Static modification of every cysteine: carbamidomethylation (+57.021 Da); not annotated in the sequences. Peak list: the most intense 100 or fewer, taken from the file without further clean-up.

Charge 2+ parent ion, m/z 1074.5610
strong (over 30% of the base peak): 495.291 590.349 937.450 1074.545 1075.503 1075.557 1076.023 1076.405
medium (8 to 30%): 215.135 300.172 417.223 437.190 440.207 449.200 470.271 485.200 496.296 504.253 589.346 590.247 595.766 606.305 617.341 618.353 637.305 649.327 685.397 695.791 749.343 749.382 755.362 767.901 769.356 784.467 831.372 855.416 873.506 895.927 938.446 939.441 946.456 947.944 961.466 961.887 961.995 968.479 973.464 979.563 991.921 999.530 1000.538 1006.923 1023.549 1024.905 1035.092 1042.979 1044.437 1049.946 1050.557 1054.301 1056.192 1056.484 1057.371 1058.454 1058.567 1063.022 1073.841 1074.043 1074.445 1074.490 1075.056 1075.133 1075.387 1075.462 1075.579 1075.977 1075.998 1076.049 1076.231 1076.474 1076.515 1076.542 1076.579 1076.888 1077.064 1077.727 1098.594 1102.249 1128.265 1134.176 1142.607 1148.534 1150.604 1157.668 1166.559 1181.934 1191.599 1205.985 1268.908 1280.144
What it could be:
- VLWAFPEGVVLPAPYYGNR (0.90)
Elemental formula: C105H150N24O25
Theoretical neutral mass: 2147.1204 Da
Precursor mass error: -6.0 ppm
Share of listed intensity explained: 12%
Protein match: Matrix-remodeling-associated protein 5 (MXRA5, Q9NR99)
Protein positions: 2476-2494
Peak assignments:
470.271 → b4
589.346 → a5
617.341 → b5
769.356 → y6
937.450 → y8
938.446 → y8 13C
968.479 → y17++
999.530 → b9
1000.538 → b9 13C
1050.557 → y9
1098.594 → b10

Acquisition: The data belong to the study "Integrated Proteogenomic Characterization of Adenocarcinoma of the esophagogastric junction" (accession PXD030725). The sample is from Homo sapiens. Proteolysis: trypsin. Spectra were acquired on autoflex.